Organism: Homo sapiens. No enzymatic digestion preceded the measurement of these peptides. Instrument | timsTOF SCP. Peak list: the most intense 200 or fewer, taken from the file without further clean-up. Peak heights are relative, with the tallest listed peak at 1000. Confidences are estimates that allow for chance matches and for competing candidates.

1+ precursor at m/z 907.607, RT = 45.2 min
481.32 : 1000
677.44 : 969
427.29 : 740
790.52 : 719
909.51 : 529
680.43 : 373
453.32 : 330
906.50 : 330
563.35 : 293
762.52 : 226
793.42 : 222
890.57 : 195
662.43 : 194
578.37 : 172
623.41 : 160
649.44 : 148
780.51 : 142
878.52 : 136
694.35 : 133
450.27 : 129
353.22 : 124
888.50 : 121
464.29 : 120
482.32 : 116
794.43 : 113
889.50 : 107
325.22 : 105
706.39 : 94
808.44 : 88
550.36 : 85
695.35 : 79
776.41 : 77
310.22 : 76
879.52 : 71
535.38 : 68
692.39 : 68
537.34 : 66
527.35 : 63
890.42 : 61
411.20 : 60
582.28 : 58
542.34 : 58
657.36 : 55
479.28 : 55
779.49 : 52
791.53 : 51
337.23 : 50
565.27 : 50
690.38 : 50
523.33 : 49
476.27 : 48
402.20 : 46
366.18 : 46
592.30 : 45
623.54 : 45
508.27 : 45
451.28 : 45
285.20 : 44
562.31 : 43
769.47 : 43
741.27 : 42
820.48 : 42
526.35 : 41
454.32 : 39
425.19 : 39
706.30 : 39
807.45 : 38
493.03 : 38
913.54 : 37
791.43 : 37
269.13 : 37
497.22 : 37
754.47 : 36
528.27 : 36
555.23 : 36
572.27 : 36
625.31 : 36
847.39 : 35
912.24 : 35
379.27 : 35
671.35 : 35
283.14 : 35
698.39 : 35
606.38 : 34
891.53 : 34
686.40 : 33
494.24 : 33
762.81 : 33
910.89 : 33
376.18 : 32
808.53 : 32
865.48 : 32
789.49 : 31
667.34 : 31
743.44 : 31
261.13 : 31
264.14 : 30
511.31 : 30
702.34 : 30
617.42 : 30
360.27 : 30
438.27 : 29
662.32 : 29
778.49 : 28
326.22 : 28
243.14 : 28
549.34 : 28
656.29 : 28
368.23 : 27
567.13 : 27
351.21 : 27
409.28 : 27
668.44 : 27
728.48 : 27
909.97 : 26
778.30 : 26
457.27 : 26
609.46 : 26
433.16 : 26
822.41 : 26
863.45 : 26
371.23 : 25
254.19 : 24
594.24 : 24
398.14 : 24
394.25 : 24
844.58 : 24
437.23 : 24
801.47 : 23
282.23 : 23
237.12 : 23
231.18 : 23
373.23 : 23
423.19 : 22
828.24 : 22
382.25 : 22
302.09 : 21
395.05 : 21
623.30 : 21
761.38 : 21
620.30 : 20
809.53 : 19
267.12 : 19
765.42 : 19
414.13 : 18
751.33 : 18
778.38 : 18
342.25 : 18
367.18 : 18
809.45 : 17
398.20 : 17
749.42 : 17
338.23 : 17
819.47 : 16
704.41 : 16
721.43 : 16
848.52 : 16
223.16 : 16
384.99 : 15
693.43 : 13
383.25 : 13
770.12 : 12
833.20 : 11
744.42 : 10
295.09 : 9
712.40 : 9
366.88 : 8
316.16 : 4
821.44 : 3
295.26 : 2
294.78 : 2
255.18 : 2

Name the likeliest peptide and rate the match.
1) KVGPVPVLV (0.99)

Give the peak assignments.
310.22  internal PVL
351.21  internal GPVP
353.22  internal VGPV
382.25  b4
383.25  b4 M+1
409.28  y4-H2O
427.29  y4
453.32  a5
454.32  a5 M+1
464.29  b5-NH3
481.32  b5
482.32  b5 M+1
526.35  y5
578.37  b6
623.41  y6
649.44  a7
677.44  b7
680.43  y7
762.52  a8
779.49  y8
790.52  b8
791.53  b8 M+1
890.57  p-NH3

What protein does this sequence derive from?
Protein transport protein Sec61 subunit beta (SEC61B, P60468), residues 67 to 75.

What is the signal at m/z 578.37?
m/z: 578.37 | Ion: b6 | Description: the first 6 residues (KVGPVP), charge 1+